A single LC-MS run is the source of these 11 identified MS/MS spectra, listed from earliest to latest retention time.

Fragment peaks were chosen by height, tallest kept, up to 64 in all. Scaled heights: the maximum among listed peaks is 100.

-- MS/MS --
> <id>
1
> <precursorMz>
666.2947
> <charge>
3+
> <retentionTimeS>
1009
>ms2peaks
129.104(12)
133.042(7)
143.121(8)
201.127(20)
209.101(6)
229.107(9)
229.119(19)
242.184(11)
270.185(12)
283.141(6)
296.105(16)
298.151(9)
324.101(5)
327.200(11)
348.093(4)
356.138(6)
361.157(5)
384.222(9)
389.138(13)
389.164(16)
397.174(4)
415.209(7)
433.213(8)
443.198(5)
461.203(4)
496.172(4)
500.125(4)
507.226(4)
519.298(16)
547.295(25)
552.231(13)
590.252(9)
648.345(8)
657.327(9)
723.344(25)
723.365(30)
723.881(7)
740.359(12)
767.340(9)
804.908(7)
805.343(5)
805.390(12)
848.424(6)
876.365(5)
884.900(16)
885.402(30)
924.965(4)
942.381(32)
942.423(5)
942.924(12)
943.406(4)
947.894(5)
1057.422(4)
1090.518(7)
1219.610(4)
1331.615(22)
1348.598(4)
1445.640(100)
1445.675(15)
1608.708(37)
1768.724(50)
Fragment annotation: 848.424 [y7]; 1090.518 [y10]; 1219.610 [y11]; 1348.598 [y12]; 1445.675 [y13]; 723.344 [y13(2+)]; 1608.708 [y14]; 1768.724 [y15]; 884.900 [y15(2+)]; 590.252 [y15(3+)]; 942.381 [y16(2+)]; 229.119 [b2]; 389.138 [b3]; 552.231 [b4]; 129.104 [y1-18]; 1331.615 [y12-17]; 876.365 [y15-17(2+)]; 1445.640 [b13-18]; 201.127 [a2]; 361.157 [a3]; 296.105 [int C[+57.0215]Y-28]; 324.101 [int C[+57.0215]Y]; 356.138 [int PEE]; 133.042 [immonium C(cam)]; 885.402 [y15(2+) M+1]
Likeliest peptide: LDC[+57.0215]YPEEGANKDAC[+57.0215]INK
Chance of being right: 99%
Other possibilities: none found
Elemental formula: C82H129N23O31S2
Explained intensity: 61%
Cleavages seen: 8 of 16
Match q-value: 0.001
Organism: Opisthorchis viverrini
Precursor neutral mass: 1995.862 Da

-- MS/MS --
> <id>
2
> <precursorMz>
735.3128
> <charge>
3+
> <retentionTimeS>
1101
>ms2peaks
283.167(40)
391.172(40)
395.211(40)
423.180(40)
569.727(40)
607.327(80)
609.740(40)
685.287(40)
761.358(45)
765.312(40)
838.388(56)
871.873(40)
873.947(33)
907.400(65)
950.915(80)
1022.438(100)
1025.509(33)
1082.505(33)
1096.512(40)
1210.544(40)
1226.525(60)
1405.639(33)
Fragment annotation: 395.211 [y3]; 1096.512 [y11]; 1210.544 [y12]; 871.873 [y16(2+)]; 907.400 [y17(2+)]; 950.915 [y18(2+)]; 609.740 [b12-18(2+)]
Likeliest peptide: DSTSAYMTHNAGVNASSDGYR
Chance of being right: 90%
Other possibilities: none found
Elemental formula: C89H134N28O36S
Explained intensity: 33%
Cleavages seen: 6 of 20
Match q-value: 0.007
Precursor neutral mass: 2202.917 Da

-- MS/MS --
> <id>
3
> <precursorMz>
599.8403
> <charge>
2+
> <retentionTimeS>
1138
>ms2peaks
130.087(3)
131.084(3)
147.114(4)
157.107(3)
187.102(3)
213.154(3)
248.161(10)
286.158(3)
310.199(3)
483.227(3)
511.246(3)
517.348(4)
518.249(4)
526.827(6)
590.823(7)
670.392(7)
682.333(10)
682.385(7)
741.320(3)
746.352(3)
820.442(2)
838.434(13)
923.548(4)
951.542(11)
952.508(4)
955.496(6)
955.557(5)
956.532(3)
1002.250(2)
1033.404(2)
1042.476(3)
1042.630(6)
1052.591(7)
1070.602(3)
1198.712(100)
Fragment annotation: 147.114 [y1]; 248.161 [y2]; 517.348 [y5]; 682.333 [b6]; 838.434 [b8]; 951.542 [b9]; 1052.591 [b10]; 130.087 [y1-17]; 820.442 [b8-18]; 923.548 [a9]; 590.823 [precursor-18(2+)]
Likeliest peptide: RPAELDVGITK
Chance of being right: 90%
Other possibilities: none found
Elemental formula: C52H91N15O17
Explained intensity: 29%
Cleavages seen: 4 of 10
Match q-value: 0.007
Precursor neutral mass: 1197.666 Da

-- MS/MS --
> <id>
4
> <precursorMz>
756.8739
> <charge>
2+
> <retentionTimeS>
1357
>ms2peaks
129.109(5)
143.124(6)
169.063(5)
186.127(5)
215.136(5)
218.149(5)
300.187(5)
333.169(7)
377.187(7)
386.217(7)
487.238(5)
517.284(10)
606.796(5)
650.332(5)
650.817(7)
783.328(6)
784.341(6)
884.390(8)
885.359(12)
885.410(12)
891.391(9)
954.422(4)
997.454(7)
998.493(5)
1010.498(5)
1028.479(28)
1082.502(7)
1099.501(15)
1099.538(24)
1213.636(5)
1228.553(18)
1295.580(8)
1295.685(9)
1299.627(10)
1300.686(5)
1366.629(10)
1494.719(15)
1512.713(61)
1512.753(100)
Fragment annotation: 218.149 [y2]; 333.169 [y3]; 517.284 [y5]; 891.391 [y8]; 1028.479 [y9]; 1099.538 [y10]; 606.796 [y11(2+)]; 1299.627 [y12]; 650.332 [y12(2+)]; 1295.580 [b12]; 1366.629 [b13]; 1010.498 [y9-18]; 1082.502 [y10-17]; 186.127 [a2]; 1512.713 [precursor]; 300.187 [int VSL]
Likeliest peptide: NVSLAHC[+57.0215]VDALDAK
Chance of being right: 99%
Other possibilities: none found
Elemental formula: C63H105N19O22S
Explained intensity: 43%
Cleavages seen: 9 of 13
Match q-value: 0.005
Organism: Opisthorchis viverrini
Precursor neutral mass: 1511.733 Da

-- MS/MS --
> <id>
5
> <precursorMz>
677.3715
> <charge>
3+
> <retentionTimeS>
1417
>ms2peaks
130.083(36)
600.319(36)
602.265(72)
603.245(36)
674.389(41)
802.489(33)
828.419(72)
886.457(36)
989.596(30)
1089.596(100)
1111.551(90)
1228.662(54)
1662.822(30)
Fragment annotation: 674.389 [y6]; 802.489 [y7]; 1089.596 [y10]; 602.265 [b5]; 828.419 [b7]; 1228.662 [b11]; 130.083 [y1-17]; 1111.551 [b10-18]
Likeliest peptide: SRDNELLITSVKPTDTIK
Chance of being right: 90%
Other possibilities: none found
Elemental formula: C87H152N24O31
Explained intensity: 75%
Cleavages seen: 5 of 17
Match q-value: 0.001
Precursor neutral mass: 2029.093 Da

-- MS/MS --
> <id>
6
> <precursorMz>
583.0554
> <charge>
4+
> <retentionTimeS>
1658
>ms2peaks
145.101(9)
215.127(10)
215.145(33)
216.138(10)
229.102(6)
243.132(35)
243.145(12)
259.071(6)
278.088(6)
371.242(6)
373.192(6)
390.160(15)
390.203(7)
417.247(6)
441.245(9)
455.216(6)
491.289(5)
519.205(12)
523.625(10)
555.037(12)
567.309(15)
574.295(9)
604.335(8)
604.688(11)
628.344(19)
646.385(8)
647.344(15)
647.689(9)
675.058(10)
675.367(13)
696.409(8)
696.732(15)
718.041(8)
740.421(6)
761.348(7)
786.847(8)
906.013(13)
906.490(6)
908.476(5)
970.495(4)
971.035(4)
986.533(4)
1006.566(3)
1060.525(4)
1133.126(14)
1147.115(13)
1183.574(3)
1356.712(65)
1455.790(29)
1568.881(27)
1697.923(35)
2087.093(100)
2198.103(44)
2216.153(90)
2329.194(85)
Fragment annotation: 628.344 [y11(2+)]; 1356.712 [y12]; 1455.790 [y13]; 1568.881 [y14]; 523.625 [y14(3+)]; 1697.923 [y15]; 906.013 [y16(2+)]; 604.335 [y16(3+)]; 970.495 [y17(2+)]; 647.344 [y17(3+)]; 2087.093 [y18]; 2216.153 [y19]; 243.132 [b2]; 390.160 [b3]; 519.205 [b4]; 761.348 [b6]; 2198.103 [y19-18]; 455.216 [b4-64]; 786.847 [b13-17(2+)]; 215.145 [a2]; 2329.194 [precursor]; 647.689 [y17(3+) M+1]
Likeliest peptide: IEM[+15.9949]ELEIVTKEEEALRPAGR
Chance of being right: 90%
Other possibilities: none found
Elemental formula: C99H169N27O35S
Explained intensity: 71%
Cleavages seen: 9 of 19
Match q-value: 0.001
Precursor neutral mass: 2328.192 Da

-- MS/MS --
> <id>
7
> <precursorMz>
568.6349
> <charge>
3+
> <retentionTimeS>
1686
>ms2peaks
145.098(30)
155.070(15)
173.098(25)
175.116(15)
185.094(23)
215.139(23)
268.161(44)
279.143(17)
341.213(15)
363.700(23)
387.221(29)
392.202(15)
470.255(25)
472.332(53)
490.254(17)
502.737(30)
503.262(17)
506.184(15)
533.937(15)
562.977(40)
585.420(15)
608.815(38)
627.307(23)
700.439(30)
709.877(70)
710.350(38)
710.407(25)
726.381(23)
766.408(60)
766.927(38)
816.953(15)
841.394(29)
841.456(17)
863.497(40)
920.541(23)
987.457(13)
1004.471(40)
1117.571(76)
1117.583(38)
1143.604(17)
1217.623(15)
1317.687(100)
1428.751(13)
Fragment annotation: 175.116 [y1]; 490.254 [y4]; 627.307 [y5]; 726.381 [y6]; 363.700 [y6(2+)]; 841.394 [y7]; 1004.471 [y8]; 502.737 [y8(2+)]; 1117.571 [y9]; 608.815 [y10(2+)]; 1317.687 [y11]; 709.877 [y12(2+)]; 766.408 [y13(2+)]; 816.953 [y14(2+)]; 173.098 [b2]; 387.221 [b4]; 700.439 [b7]; 863.497 [b8]; 987.457 [y8-17]; 268.161 [b3-18]; 470.255 [b5-18]; 145.098 [a2]; 562.977 [precursor-17(3+)]; 215.139 [int TL]
Likeliest peptide: ATLTTVLYDVHTVDR
Chance of being right: 99%
Other possibilities: none found
Elemental formula: C75H122N20O25
Explained intensity: 67%
Cleavages seen: 12 of 14
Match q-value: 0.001
Organism: Opisthorchis viverrini
Precursor neutral mass: 1702.883 Da

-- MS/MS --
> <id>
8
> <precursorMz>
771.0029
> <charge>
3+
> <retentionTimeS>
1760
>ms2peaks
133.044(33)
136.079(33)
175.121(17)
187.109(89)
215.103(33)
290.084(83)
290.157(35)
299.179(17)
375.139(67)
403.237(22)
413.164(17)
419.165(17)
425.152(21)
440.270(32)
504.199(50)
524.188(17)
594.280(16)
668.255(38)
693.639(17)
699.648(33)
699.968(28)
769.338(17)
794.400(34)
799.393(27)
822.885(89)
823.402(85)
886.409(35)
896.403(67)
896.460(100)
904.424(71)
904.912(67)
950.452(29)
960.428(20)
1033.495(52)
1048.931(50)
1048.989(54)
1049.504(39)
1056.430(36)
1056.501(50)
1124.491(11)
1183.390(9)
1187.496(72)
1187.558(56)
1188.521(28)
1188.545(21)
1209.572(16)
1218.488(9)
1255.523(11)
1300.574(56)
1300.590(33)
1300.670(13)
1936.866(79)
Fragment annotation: 175.121 [y1]; 799.393 [y6]; 896.460 [y7]; 1056.501 [y8]; 1187.496 [y9]; 594.280 [y9(2+)]; 1300.590 [y10]; 794.400 [y13(2+)]; 822.885 [y14(2+)]; 904.424 [y15(2+)]; 1936.866 [y16]; 1048.931 [y17(2+)]; 699.648 [y17(3+)]; 215.103 [b2]; 375.139 [b3]; 1124.491 [b10]; 1255.523 [b11]; 960.428 [y16-17(2+)]; 187.109 [a2]; 290.084 [int C[+57.0215]E]; 133.044 [immonium C(cam)]; 904.912 [y15(2+) M+1]
Likeliest peptide: DVC[+57.0215]EYGSSIIMC[+57.0215]PLC[+57.0215]DHVR
Chance of being right: 99%
Other possibilities: none found
Elemental formula: C95H151N27O32S4
Explained intensity: 53%
Cleavages seen: 11 of 18
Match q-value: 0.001
Precursor neutral mass: 2309.987 Da

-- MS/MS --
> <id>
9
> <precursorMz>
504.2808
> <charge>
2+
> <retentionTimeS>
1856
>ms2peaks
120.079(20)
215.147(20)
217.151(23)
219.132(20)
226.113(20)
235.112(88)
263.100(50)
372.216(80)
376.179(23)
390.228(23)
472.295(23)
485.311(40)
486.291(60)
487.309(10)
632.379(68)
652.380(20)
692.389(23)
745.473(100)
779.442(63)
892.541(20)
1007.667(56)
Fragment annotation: 372.216 [y3]; 485.311 [y4]; 632.379 [y5]; 745.473 [y6]; 892.541 [y7]; 263.100 [b2]; 376.179 [b3]; 235.112 [a2]; 120.079 [immonium F]
Likeliest peptide: DFLFIPQK
Chance of being right: 99%
Other possibilities: none found
Elemental formula: C50H74N10O12
Explained intensity: 58%
Cleavages seen: 5 of 7
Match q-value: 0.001
Organism: Opisthorchis viverrini
Precursor neutral mass: 1006.547 Da

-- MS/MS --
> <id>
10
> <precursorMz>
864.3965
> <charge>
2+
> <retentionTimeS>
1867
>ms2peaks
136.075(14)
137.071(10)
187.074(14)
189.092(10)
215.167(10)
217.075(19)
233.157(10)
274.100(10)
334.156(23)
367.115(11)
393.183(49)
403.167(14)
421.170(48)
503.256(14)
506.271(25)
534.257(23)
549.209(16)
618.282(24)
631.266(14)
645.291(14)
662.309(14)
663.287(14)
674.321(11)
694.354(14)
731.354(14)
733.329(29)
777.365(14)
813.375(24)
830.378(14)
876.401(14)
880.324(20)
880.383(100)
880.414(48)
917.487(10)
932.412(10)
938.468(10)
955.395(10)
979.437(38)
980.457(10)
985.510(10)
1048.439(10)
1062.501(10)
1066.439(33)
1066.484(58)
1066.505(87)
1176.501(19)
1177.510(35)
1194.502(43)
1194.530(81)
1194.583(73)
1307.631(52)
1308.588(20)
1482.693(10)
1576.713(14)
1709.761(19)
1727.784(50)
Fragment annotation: 503.256 [y4]; 618.282 [y5]; 733.329 [y6]; 880.383 [y7]; 979.437 [y8]; 1066.484 [y9]; 1194.530 [y10]; 1307.631 [y11]; 217.075 [b2]; 274.100 [b3]; 421.170 [b4]; 534.257 [b5]; 662.309 [b6]; 1482.693 [b13]; 1048.439 [y9-18]; 1176.501 [y10-18]; 1177.510 [y10-17]; 403.167 [b4-18]; 645.291 [b6-17]; 731.354 [b7-18]; 830.378 [b8-18]; 189.092 [a2]; 1727.784 [precursor]; 187.074 [int EG]
Likeliest peptide: SEGFIQSVFDDQEAR
Chance of being right: 99%
Other possibilities: none found
Elemental formula: C74H110N20O28
Explained intensity: 51%
Cleavages seen: 11 of 14
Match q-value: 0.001
Precursor neutral mass: 1726.778 Da

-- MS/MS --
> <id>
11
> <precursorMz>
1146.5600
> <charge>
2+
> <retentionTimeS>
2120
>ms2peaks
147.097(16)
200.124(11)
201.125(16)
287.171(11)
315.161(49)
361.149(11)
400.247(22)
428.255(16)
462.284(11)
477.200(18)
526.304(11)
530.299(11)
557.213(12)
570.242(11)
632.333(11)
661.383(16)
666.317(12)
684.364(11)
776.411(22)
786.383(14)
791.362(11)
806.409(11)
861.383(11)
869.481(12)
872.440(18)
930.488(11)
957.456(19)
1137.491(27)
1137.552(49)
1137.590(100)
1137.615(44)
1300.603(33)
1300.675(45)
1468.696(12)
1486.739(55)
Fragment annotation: 462.284 [y4]; 661.383 [y6]; 776.411 [y7]; 1137.590 [y10]; 1300.675 [y11]; 1486.739 [y12]; 201.125 [b2]; 315.161 [b3]; 428.255 [b4]; 632.333 [b6]; 806.409 [b8]; 1468.696 [y12-18]; 287.171 [a3]; 1137.552 [precursor-18(2+)]; 361.149 [int SSW]; 477.200 [int PTYD]
Likeliest peptide: SLNIFGSSWYPTYDQATLTK
Chance of being right: 99%
Other possibilities: none found
Elemental formula: C106H154N24O33
Explained intensity: 59%
Cleavages seen: 10 of 19
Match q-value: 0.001
Precursor neutral mass: 2291.105 Da

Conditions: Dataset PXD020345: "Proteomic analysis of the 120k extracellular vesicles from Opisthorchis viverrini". Derived from Opisthorchis viverrini. Conditions of this sample: material: 120k extracellular vesicles from adult worm excretory/secretory products; medium: RPMI 1640 with 1% glucose; extract: intravesicular cargo proteins (sonication release); fraction: gel slice 1. For digestion, trypsin was used. The spectra were recorded on TripleTOF 6600.